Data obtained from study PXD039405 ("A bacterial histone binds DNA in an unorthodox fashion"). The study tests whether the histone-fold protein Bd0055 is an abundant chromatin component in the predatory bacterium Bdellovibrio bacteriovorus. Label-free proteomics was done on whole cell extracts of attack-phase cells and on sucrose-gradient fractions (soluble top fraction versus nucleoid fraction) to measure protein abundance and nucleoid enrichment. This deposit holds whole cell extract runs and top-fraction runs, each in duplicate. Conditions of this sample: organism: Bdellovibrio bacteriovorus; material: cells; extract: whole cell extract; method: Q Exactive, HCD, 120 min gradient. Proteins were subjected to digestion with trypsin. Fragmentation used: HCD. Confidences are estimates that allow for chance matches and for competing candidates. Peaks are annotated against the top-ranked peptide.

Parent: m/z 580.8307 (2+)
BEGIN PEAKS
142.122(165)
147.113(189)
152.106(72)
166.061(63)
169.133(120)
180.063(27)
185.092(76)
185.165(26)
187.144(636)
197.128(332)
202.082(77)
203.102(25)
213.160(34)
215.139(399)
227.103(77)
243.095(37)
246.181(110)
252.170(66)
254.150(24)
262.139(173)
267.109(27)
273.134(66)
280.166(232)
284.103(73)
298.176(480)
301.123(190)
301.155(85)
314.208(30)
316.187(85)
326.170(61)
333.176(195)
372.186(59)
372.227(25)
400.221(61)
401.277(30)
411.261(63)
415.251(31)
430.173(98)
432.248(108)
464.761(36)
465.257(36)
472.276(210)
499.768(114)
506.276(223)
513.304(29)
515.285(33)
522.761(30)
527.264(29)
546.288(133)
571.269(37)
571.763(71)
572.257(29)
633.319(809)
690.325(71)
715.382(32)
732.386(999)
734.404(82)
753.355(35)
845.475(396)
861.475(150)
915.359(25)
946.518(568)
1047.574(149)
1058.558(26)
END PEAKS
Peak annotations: 732.386 y7; 633.319 y6; 187.144 a2; 946.518 y9; 298.176 b3-H2O; 215.139 b2; 845.475 y8; 197.128 b2-H2O; 333.176 y3; 147.113 y1; 262.139 y2; 1047.574 y10; 546.288 y5; 432.248 y4; 316.187 b3; 202.082 internal SN; 185.092 internal TT-H2O; 411.261 b4-H2O; 400.221 internal VSNV; 372.186 internal SNVA; 464.761 y9-H2O^2; 213.160 internal LV; 515.285 y10-H2O^2; 314.208 internal TLV; 185.165 internal LV-CO; 203.102 internal TT
Matches:
#1 LTTLVSNVADK, 99%
Modifications: none
Formula: C50H89N13O18
Intensity explained: 68%
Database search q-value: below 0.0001
Precursor neutral mass: 1159.647 Da
Residues whose order the peaks leave open: none
Probably co-isolated: YHEFLPEVK [z=2] - 246.181 y2; 430.173 b3; 472.276 y4; 690.325 b5; 861.475 y7